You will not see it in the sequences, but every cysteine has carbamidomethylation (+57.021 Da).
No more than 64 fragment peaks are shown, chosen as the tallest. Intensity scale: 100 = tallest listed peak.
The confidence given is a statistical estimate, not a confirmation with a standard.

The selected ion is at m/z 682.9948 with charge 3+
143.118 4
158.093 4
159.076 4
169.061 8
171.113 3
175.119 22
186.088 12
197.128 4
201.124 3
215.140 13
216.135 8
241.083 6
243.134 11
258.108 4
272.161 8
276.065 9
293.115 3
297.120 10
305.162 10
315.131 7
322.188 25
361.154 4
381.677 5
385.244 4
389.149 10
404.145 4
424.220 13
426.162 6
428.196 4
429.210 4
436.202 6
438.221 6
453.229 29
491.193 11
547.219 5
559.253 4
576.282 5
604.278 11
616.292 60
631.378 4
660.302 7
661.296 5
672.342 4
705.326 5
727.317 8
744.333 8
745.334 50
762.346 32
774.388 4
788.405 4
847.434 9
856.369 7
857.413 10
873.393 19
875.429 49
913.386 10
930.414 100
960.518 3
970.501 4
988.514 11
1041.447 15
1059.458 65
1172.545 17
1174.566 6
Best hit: SKCDITGLLEGQEYMFR
Certainty: 0.99
Could also be: none
Theoretical neutral mass: 2045.9550 Da
Mass error: +3.7 ppm
Bonds covered: 14 of 16
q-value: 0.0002
Observed mass: 2045.963 Da
Stretches of unproven order: S1-K2, C3-D4
Explained peaks:
143.118,GL-CO internal
158.093,y1-NH3
159.076,TG internal
171.113,GL internal
175.119,y1
186.088,GQ internal
197.128,IT-H2O internal
215.140,IT internal
216.135,b2
243.134,LE internal
258.108,QE internal
272.161,ITG internal
276.065,CD internal
293.115,EY internal
297.120,EGQ-H2O internal
305.162,y2-NH3
315.131,EGQ internal
322.188,y2
381.677,b7(2+)
385.244,ITGL internal
389.149,CDI internal
428.196,y6-H2O(2+)
429.210,b8-H2O(2+)
436.202,y3-NH3
438.221,b8(2+)
453.229,y3
491.193,b4
576.282,a5
604.278,b5
616.292,y4
705.326,b6
727.317,y5-H2O
744.333,b7-H2O
745.334,y5
762.346,b7
847.434,a8
856.369,y6-NH3
857.413,b8-H2O
873.393,y6
875.429,b8
913.386,y7-NH3
930.414,y7
960.518,a9
970.501,b9-H2O
988.514,b9
1041.447,y8-H2O
1059.458,y8
1172.545,y9

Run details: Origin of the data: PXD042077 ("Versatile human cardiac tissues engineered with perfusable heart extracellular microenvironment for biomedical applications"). Sample species: Sus scrofa domesticus. Decellularized porcine heart extracellular matrix (HEM) hydrogel, used as a scaffold for engineered human cardiac tissues, was profiled by bottom-up proteomics. The design tests reproducibility across production batches from one donor (A#1–A#3) and across different donor hearts (A, B, C). Experimental condition: material: decellularized heart extracellular matrix hydrogel. The digestion used trypsin. Instrument and fragmentation method: Q Exactive HF, HCD.